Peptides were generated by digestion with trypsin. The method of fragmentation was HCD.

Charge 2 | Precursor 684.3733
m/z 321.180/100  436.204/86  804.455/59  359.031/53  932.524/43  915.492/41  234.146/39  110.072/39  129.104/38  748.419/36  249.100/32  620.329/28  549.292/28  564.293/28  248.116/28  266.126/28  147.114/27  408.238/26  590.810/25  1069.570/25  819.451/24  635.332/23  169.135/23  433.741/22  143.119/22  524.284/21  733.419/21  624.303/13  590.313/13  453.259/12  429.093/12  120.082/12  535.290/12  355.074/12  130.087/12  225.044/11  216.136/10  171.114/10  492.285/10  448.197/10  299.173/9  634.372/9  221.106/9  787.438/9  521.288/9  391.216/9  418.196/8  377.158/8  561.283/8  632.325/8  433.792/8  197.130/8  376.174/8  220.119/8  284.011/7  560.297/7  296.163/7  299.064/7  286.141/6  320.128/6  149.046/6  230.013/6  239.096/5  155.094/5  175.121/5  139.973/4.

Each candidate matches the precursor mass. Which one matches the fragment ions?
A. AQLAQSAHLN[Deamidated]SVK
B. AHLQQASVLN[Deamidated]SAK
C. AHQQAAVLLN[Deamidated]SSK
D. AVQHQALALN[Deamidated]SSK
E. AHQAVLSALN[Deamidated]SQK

(D)
Matched fragment ions of the b and y series: 1 for A, 1 for B, 8 for C, 17 for D and 2 for E.

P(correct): 99%
Ions assigned: 147.114 y1, 234.146 y2, 321.180 y3, 436.204 y4, 549.292 y5, 620.329 y6, 733.419 y7, 804.455 y8, 1069.570 y10, 535.290 y10^2, 171.114 b2, 299.173 b3, 564.293 b5, 635.332 b6, 748.419 b7, 819.451 b8, 524.284 b10^2, 129.104 y1-H2O, 130.087 y1-NH3, 216.136 y2-H2O, 418.196 y4-H2O, 915.492 y9-NH3, 590.313 y11-H2O^2, 590.810 y11-NH3^2, 143.119 a2, 266.126 QH internal, 110.072 immonium H